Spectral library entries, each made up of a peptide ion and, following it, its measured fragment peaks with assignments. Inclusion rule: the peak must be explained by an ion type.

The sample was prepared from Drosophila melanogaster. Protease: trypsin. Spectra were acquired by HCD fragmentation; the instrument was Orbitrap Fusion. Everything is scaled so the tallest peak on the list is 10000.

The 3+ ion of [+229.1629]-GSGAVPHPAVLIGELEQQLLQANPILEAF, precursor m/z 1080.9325
166.086/1871 y1
183.149/5103 internal PI-CO
211.144/3984 internal PI
215.139/1082 internal EL-CO
242.150/1372 internal QL
243.134/3022 internal EL
257.124/1594 internal QQ
268.165/1183 internal AVP
324.228/1594 internal PIL
325.187/1742 internal NPI
381.249/1224 internal PAVL
418.235/2632 b7²⁺
453.270/1685 internal PILE
502.280/8257 b4
551.814/7920 b10²⁺
573.355/1854 a5
601.350/10000 b5
608.356/8433 b11²⁺
664.898/4724 b12²⁺
693.409/1836 b13²⁺
757.929/9546 b14²⁺
807.467/1798 a7
814.472/4897 b15²⁺
835.462/7695 b7
878.992/5430 b16²⁺
943.022/3809 b17²⁺
1003.553/1094 b9
1007.052/4358 b18²⁺
1063.593/1934 b19²⁺
1064.094/3059 b19²⁺+i
1102.618/1553 b10
1215.705/1450 b11
1328.788/1128 b12
How sure: very high, 99%

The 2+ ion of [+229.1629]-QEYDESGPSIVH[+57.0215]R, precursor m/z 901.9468
175.119/4948 y1
230.169/10000 intact tag
330.233/5065 a1
352.172/3180 y2-NH3
358.228/6696 b1
369.199/1674 y2
451.240/1896 y3-NH3
459.276/2757 a2
468.268/1558 y3
487.271/5493 b2
765.361/7694 b4
822.455/2245 y7
894.398/1990 b5
909.489/4172 y8
910.492/4547 y8+i
1021.514/2167 y9-NH3
1038.531/6312 y9
1153.557/1782 y10
1154.561/2378 y10+i
1317.625/4664 b10-H2O
How sure: high, 90%